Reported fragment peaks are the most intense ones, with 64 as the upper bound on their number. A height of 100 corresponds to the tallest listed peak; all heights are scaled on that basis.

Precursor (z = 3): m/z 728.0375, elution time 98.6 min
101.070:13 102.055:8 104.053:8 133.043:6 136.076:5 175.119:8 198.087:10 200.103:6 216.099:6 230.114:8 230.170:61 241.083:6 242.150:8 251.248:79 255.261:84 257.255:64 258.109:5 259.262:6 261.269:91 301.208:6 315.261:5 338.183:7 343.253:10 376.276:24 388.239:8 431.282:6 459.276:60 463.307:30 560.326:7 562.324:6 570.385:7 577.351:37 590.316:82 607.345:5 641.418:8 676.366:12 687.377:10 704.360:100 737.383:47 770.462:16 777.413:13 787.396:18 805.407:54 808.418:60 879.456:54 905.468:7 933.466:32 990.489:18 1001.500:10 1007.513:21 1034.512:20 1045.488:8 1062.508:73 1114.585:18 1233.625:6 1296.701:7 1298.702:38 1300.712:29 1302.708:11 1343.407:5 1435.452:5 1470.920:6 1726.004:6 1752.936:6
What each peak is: 376.276 is y1 +K[+229.1629], 463.307 is y2 +S, 577.351 is y3 +N, 737.383 is y4 +C[+57.0215], 808.418 is y5 +A, 879.456 is y6 +A, 1007.513 is y7 +Q, 301.208 is b1 +[+229.1629]-A, 388.239 is b2 +S, 459.276 is b3 +A, 590.316 is b4 +M, 704.360 is b5 +N, 805.407 is b6 +T, 933.466 is b7 +Q, 1062.508 is b8 +E, 560.326 is y3-NH3, 990.489 is y7-NH3, 787.396 is b6-H2O, 1045.488 is b8-NH3, 431.282 is a3, 562.324 is a4, 676.366 is a5, 777.413 is a6, 905.468 is a7, 1034.512 is a8, 198.087 is internal NT-H2O, 200.103 is internal QA, 216.099 is internal NT, 230.114 is internal TQ, 242.150 is internal LQ, 258.109 is internal QE, 101.070 is immonium Q, 102.055 is immonium E, 104.053 is immonium M, 133.043 is immonium C(cam), 230.170 is whole tag
Matches:
1. [+229.1629]-ASAMNTQELQAAC[+57.0215]NSK[+229.1629] [confident, 99%]
Mods: a TMT 6/10/11-plex tag on the N-terminus, carbamidomethylation on C13 and a TMT 6/10/11-plex tag on K16; Molecular formula: C83[13C]8H154N24[15N]2O31S2; Calculated monoisotopic mass: 2181.0924 Da; Measured neutral mass: 2181.091 Da

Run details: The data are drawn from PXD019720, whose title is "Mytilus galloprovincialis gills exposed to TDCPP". Taxonomy: Mytilus galloprovincialis. Recorded for this sample: run type: fraction series; material: gills; mixed conditions: control, solvent control (acetone) and TDCPP 10 µg/L at 7 and 28 days; extract: high pH reversed-phase peptide fraction; fraction: fraction 4. Proteins were proteolysed with trypsin. Instrument of acquisition: LTQ Orbitrap Elite.